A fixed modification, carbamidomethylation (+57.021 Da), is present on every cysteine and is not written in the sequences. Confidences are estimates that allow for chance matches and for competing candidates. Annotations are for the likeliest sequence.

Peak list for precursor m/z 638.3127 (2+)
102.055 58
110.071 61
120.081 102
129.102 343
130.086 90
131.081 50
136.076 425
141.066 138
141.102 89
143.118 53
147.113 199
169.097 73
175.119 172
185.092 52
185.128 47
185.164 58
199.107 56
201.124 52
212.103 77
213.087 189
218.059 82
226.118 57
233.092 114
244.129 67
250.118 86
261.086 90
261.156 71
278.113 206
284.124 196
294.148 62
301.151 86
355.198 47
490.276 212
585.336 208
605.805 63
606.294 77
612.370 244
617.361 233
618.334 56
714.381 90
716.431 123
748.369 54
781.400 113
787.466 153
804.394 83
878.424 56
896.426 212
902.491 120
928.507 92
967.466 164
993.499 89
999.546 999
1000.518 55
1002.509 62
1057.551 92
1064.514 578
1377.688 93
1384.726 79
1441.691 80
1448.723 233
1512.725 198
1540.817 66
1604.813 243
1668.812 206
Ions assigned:
mz,ion
175.119,y1 +R
490.276,y4 +PAF
618.334,y5 +Q
781.400,y6 +Y
896.426,y7 +D
967.466,y8 +A
1064.514,y9 +P
141.066,b2 +[Delta:H(2)C(2)]-GG
212.103,b3 +A
226.118,int GAP
284.124,int PAD
120.081,imm F
136.076,imm Y
Interpretation: [Delta:H(2)C(2)]-GGAPADYQPAFR
Posterior probability: 85%
Calculated monoisotopic mass: 1274.6044 Da
Mass error: +5.1 ppm
Intensity explained: 28%
Bond coverage: 8 of 11
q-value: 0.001
Order not fixed by the main ion series: G1-G2, P9-F11

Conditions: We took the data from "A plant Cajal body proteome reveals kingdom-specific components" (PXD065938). Source species: Nicotiana benthamiana. Conditions of this sample: material: leaf nuclear fractions and isolated Cajal bodies; extract: fluorescence-activated sorted nuclei and particles, crosslink reversed; method: label-free, Orbitrap Exploris 480, top20 HCD; pooled peak list. For digestion, trypsin was used. The software merged each recognised isotope cluster into one peak at charge 1.